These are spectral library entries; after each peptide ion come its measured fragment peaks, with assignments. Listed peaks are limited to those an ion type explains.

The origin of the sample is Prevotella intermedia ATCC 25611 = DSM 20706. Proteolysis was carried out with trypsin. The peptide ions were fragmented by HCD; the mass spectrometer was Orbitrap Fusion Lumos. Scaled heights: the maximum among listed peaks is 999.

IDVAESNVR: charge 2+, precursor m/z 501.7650
675.342: 999 y6 | 86.096: 847 immonium L/I |
229.118: 651 b2 | 774.410: 642 y7 |
889.437: 542 y8 | 604.305: 517 y5 |
475.263: 355 y4 | 201.124: 319 a2 |
175.119: 144 y1 | 328.187: 119 b3 |
102.055: 84 immonium E
Assignment confidence: 99%

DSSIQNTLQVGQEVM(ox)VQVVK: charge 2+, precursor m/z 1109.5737
1132.602: 999 y10 | 1068.604: 681 y10-CH4SO |
272.088: 528 b3-H2O | 385.172: 408 b4-H2O |
1231.670: 408 y11 | 473.308: 340 y4 |
1359.730: 310 y12 | 1167.671: 304 y11-CH4SO |
290.098: 250 b3 | 1295.729: 231 y12-CH4SO |
746.331: 211 b7 | 719.411: 209 y6 |
1408.815: 208 y13-CH4SO | 655.413: 185 y6-CH4SO |
1472.813: 183 y13 | 572.376: 181 y5 |
326.146: 178 int QNT-H2O | 147.112: 164 y1 |
818.479: 156 y7 | 243.109: 154 int QN |
246.181: 153 y2 | 457.241: 153 int IQNT |
1342.701: 149 y12-NH3 | 729.312: 146 b7-NH3 |
344.157: 143 int QNT | 728.320: 142 b7-H2O |
242.150: 137 int IQ | 1688.904: 136 y15 M+1 |
947.521: 132 y8 | 345.250: 132 y3 |
357.176: 128 int QEV | 1687.900: 120 y15 |
754.483: 117 y7-CH4SO | 1086.544: 115 b10 |
228.134: 112 int QV | 329.182: 108 int SIQ |
311.171: 105 int SIQ-H2O | 403.182: 105 b4 |
841.406: 101 b8-H2O | 1574.857: 99 y14 M+1 |
531.243: 99 b5 | 969.455: 99 b9-H2O |
987.482: 99 b9 | 1573.857: 92 y14 |
474.238: 89 int VM(ox)VQ | 859.419: 88 b8 |
1623.903: 87 y15-CH4SO
Assignment confidence: 99%

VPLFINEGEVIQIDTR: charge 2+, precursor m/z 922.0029
1273.637: 999 y11 | 276.167: 916 y2 |
1030.553: 695 y9 | 358.213: 626 int PLF |
1386.721: 584 y12 | 197.128: 407 b2 |
211.144: 397 int PL | 1533.789: 383 y13 |
457.281: 348 b4 | 1159.595: 337 y10 |
310.213: 284 b3 | 429.287: 272 a4 |
745.421: 253 y6 | 844.489: 208 y7 |
632.337: 207 y5 | 471.297: 194 int PLFI |
183.149: 189 int PL-CO | 169.133: 179 a2 |
1646.872: 170 y14 | 391.194: 127 y3 |
542.371: 117 a5 | 973.531: 111 y8 |
872.468: 106 y15++ | 233.165: 105 int LF-CO |
1256.614: 105 y11-NH3 | 570.366: 97 b5 |
261.160: 91 int LF | 999.514: 76 b9 |
504.279: 76 y4 | 175.119: 65 y1 |
714.382: 60 int PLFINE | 813.451: 57 b7 |
1141.585: 55 y10-H2O | 292.202: 54 b3-H2O |
684.409: 48 b6 | 585.340: 47 int PLFIN |
120.081: 46 immonium F | 1369.700: 35 y12-NH3 |
375.203: 35 int FIN | 1098.582: 35 b10 |
244.093: 31 int NE | 913.493: 27 parent-NH3++ |
1516.768: 27 y13-NH3 | 1255.628: 26 y11-H2O |
259.140: 26 y2-NH3 | 982.490: 26 b9-NH3 |
863.959: 26 y15-NH3++ | 615.313: 25 y5-NH3 |
430.158: 23 int NEGE | 1743.924: 21 y15
Assignment confidence: 99%

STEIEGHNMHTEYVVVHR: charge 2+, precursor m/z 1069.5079
1139.595: 999 y9 | 1384.678: 831 y11 |
175.119: 719 y1 | 1002.538: 712 y8 |
1270.637: 619 y10 | 772.448: 460 y6 |
318.130: 457 b3 | 300.119: 454 b3-H2O |
868.379: 399 b8 | 510.315: 360 y4 |
1061.000: 354 parent-NH3++ | 1578.761: 348 y13 |
312.178: 340 y2 | 901.488: 308 y7 |
790.384: 288 y13++ M+1 | 761.373: 274 y12++ |
411.247: 262 y3 | 789.885: 252 y13++ |
726.345: 224 a7 | 110.071: 218 immonium H |
1060.501: 201 parent-H2O++ | 171.077: 174 b2-H2O |
910.947: 172 y15++ | 999.420: 168 b9 |
845.898: 167 y14-NH3++ | 754.338: 167 b7 |
609.383: 160 y5 | 854.405: 155 y14++ |
295.152: 153 y2-NH3 | 1521.740: 152 y12 |
1529.620: 139 b13 | 1727.771: 124 b15 |
309.130: 123 int GHN | 845.394: 113 y14-H2O++ |
840.384: 110 a8 | 252.110: 109 int HN |
781.370: 109 y13-NH3++ | 780.884: 106 y13-H2O++ |
1628.703: 95 b14 | 324.131: 93 int EGH |
431.214: 84 b4 | 692.841: 83 y11++ |
1826.835: 82 b16 | 394.222: 81 y3-NH3 |
1122.573: 78 y9-NH3 | 195.088: 69 int GH |
167.093: 65 int GH-CO
Assignment confidence: 99%

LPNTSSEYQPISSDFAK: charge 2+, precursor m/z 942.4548
864.446: 999 y8 | 654.310: 334 y6 |
1155.568: 240 y10 | 1458.676: 220 y13 |
212.103: 200 int PN | 975.479: 200 y9-NH3 |
1371.643: 198 y12 | 183.149: 160 a2 |
313.151: 160 int PNT | 365.218: 129 y3 |
1020.465: 126 b9 | 500.236: 124 int PISSD |
886.414: 123 y16++ M+1 | 211.144: 123 b2 |
1673.767: 119 y15 | 992.502: 118 y9 |
1559.719: 116 y14 | 218.150: 109 y2 |
1284.608: 108 y11 | 567.277: 104 y5 |
147.113: 103 y1 | 885.913: 98 y16++ |
426.235: 83 b4 | 400.183: 80 int PNTS |
480.246: 71 y4 | 129.102: 70 y1-H2O |
877.406: 68 y16-NH3++ | 295.140: 65 int PNT-H2O |
974.494: 65 y9-H2O | 729.342: 64 b7 |
1003.443: 58 b9-NH3 | 647.303: 55 int PISSDF |
892.407: 54 b8 | 933.949: 50 parent-NH3++ |
767.394: 48 y7 | 325.187: 47 b3 |
216.098: 46 int NT | 408.225: 46 b4-H2O |
136.075: 46 immonium Y | 495.258: 46 b5-H2O |
876.909: 45 y16-H2O++
Assignment confidence: 99%